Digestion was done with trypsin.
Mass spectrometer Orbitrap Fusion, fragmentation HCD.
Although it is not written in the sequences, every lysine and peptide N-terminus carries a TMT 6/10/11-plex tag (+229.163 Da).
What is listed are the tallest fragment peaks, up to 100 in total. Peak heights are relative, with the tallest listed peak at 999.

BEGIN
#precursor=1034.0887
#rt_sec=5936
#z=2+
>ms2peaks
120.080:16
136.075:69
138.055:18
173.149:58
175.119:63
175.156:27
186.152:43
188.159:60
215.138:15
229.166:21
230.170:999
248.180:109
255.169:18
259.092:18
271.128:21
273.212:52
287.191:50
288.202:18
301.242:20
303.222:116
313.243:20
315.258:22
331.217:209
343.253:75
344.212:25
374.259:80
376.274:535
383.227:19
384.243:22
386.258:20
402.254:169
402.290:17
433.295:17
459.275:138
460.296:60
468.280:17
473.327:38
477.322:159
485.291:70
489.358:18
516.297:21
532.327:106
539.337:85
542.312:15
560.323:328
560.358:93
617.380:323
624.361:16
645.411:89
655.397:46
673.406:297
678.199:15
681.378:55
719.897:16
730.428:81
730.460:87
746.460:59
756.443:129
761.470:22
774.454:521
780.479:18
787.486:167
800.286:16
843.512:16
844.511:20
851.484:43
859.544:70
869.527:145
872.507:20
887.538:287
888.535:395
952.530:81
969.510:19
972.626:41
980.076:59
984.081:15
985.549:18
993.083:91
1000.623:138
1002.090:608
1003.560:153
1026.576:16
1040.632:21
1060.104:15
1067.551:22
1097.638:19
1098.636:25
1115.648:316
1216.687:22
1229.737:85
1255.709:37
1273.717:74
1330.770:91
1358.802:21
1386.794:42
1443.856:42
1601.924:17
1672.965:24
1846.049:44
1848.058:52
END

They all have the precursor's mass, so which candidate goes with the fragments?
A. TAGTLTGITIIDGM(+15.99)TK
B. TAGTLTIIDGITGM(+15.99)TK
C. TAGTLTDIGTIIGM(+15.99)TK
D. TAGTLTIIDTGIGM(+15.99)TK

(D)
Looking at matched b and y ions, we get 11 for A, 16 for B, 12 for C and 19 for D.

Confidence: confident, 99%
Labelled peaks: [(215.138, "int. TL"), (230.170, "cleaved tag"), (303.222, "a1"), (331.217, "b1"), (374.259, "a2"), (376.274, "y1"), (384.243, "b2-H2O"), (402.254, "b2"), (459.275, "b3"), (460.296, "y2-NH3"), (477.322, "y2"), (532.327, "a4"), (542.312, "b4-H2O"), (560.323, "b4"), (560.358, "y3-CH4SO"), (617.380, "y4-CH4SO"), (624.361, "y3"), (645.411, "a5"), (655.397, "b5-H2O"), (673.406, "b5"), (681.378, "y4"), (730.460, "y5-CH4SO"), (746.460, "a6"), (756.443, "b6-H2O"), (774.454, "b6"), (787.486, "y6-CH4SO"), (851.484, "y6"), (859.544, "a7"), (869.527, "b7-H2O"), (887.538, "b7"), (888.535, "y7-CH4SO"), (952.530, "y7"), (972.626, "a8"), (1000.623, "b8"), (1002.090, "precursor-CH4SO(2+)"), (1003.560, "y8-CH4SO"), (1067.551, "y8"), (1097.638, "b9-H2O"), (1098.636, "b9-H2O isotope"), (1115.648, "b9"), (1216.687, "b10"), (1255.709, "b11-H2O"), (1273.717, "b11"), (1330.770, "y11-CH4SO"), (1358.802, "a12"), (1386.794, "b12"), (1443.856, "y12-CH4SO"), (1601.924, "y14-CH4SO"), (1672.965, "y15-CH4SO")]